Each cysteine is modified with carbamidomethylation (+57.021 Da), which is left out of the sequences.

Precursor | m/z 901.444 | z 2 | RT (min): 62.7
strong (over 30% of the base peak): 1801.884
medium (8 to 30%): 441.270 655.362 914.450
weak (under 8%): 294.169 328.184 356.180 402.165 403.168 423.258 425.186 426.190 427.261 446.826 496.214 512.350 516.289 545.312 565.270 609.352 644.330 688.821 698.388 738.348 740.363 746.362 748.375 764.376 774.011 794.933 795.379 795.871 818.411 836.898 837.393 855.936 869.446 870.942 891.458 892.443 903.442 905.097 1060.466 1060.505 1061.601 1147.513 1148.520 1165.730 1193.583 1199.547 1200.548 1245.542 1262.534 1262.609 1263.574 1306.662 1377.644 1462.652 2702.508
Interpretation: LVDVLDSGDAAHLAM(ox)MK
Reliability: tentative, 50%
Other contenders: LVDVLDSGDAAHLAMM(ox)K, tentative, 45%
Fragment assignments, taking the likeliest candidate:
* 328.184 = b(3)
* 425.186 = y(3)
* 427.261 = b(4)
* 545.312 = y(5)-CH4SO
* 565.270 = y(11)-H2O++
* 655.362 = b(6)
* 746.362 = y(6)
* 795.379 = y(15)++
* 869.446 = parent-CH4SO++
* 892.443 = parent-H2O++
* 914.450 = b(9)
* 1060.505 = y(10)
* 1147.513 = y(11)
* 1148.520 = y(11) isotope
* 1193.583 = b(12)
* 1245.542 = y(12)-NH3
* 1262.534 = y(12)
* 1306.662 = b(13)
* 1801.884 = parent

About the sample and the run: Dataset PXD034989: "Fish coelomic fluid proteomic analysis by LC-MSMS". Protease used: trypsin. Data were collected on timsTOF Pro.